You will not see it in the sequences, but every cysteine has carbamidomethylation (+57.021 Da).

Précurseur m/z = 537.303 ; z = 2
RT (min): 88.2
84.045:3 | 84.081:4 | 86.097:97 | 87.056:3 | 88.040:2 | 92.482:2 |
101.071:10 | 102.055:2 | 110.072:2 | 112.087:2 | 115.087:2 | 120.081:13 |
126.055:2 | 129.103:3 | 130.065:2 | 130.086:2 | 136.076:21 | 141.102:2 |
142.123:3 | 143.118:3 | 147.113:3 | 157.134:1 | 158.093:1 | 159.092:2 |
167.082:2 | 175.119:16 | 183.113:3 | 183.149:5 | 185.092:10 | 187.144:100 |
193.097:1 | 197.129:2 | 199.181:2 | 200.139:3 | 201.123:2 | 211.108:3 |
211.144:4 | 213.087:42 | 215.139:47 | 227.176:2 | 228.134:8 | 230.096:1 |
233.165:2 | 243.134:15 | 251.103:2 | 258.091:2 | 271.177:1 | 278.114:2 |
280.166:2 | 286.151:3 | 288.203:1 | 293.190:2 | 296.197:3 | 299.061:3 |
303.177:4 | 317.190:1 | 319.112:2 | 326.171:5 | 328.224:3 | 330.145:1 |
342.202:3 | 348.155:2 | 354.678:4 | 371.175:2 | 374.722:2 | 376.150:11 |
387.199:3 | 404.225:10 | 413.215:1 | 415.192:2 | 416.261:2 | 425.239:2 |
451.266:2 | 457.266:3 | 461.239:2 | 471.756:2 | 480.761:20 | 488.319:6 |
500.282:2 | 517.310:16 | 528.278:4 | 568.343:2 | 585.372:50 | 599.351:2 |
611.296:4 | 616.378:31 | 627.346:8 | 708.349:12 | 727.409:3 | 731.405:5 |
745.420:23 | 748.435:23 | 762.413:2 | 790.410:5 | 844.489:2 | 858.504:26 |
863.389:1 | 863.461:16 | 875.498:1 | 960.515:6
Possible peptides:
  IPDYPSLLR (confidence 99%)
Calculated monoisotopic mass: 1072.5917 Da | Cleavages seen: 7 of 8 | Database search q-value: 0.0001 | Protein match: VWFA domain-containing protein (col6a1, A0A8P4GLQ6) | Location: 987-995 | Residues the ladder does not order: S6-L7
Matched peaks: 175.119 (y1) | 288.203 (y2) | 488.319 (y4) | 585.372 (y5) | 293.190 (y5 2+) | 748.435 (y6) | 374.722 (y6 2+) | 863.461 (y7) | 960.515 (y8) | 480.761 (y8 2+) | 211.144 (b2) | 326.171 (b3) | 158.093 (y1-NH3) | 271.177 (y2-NH3) | 568.343 (y5-NH3) | 731.405 (y6-NH3) | 471.756 (y8-H2O 2+) | 183.149 (a2) | 330.145 (internal YPS-H2O) | 348.155 (internal YPS) | 376.150 (internal PDY) | 461.239 (internal YPSL) | 86.097 (Imm-L/I) | 88.040 (Imm-D) | 112.087 (Imm-R-NH3) | 136.076 (Imm-Y)
Looks chimeric with: TIIEVLTQR (2+), giving 215.139 (b2) | 303.177 (y2) | 328.224 (b3) | 404.225 (y3) | 457.266 (b4) | 517.310 (y4) | 616.378 (y5) | 745.420 (y6) | 858.504 (y7)

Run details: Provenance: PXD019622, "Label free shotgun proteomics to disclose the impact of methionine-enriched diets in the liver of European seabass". The biological material was derived from Dicentrarchus labrax. Sample conditions: material: liver; time: 85 days of feeding. Protein digestion was performed with trypsin. Instrument for these spectra: Q Exactive.